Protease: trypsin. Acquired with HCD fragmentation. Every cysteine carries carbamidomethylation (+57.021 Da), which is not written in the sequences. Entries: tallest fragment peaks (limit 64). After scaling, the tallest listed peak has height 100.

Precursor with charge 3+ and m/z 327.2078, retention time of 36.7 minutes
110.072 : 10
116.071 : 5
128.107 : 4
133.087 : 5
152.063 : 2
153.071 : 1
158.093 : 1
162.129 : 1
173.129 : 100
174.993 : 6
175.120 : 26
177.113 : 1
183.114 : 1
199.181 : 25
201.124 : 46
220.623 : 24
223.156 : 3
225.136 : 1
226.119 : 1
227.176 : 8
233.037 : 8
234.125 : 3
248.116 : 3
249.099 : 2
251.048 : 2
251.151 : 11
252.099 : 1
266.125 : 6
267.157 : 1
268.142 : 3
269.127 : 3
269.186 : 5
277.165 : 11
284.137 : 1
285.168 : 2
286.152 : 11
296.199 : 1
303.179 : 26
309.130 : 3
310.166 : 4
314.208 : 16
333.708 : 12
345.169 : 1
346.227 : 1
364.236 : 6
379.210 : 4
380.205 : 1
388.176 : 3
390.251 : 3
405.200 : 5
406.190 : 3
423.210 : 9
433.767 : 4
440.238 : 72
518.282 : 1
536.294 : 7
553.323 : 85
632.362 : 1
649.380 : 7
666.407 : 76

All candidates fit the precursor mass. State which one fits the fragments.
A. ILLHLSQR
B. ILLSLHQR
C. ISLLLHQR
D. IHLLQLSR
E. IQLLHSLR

C, which is ISLLLHQR. b and y ions matched in the spectrum: 4 for A, 8 for B, 12 for C, 4 for D and 2 for E.

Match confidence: 0.98
Peak labels: 110.07 immonium H; 158.09 y(1)-NH3; 173.13 a(2); 175.12 y(1); 183.11 b(2)-H2O; 199.18 internal-LL-CO; 201.12 b(2); 220.62 y(3) 2+; 223.16 internal-LH-CO; 227.18 internal-LL; 251.15 internal-LH; 266.13 internal-HQ; 277.17 y(4) 2+; 285.17 y(2)-H2O; 286.15 y(2)-NH3; 296.20 b(3)-H2O; 303.18 y(2); 314.21 b(3); 333.71 y(5) 2+; 364.24 internal-LLH; 379.21 internal-LHQ; 390.25 y(6) 2+; 423.21 y(3)-NH3; 433.77 y(7) 2+; 440.24 y(3); 536.29 y(4)-NH3; 553.32 y(4); 649.38 y(5)-NH3; 666.41 y(5)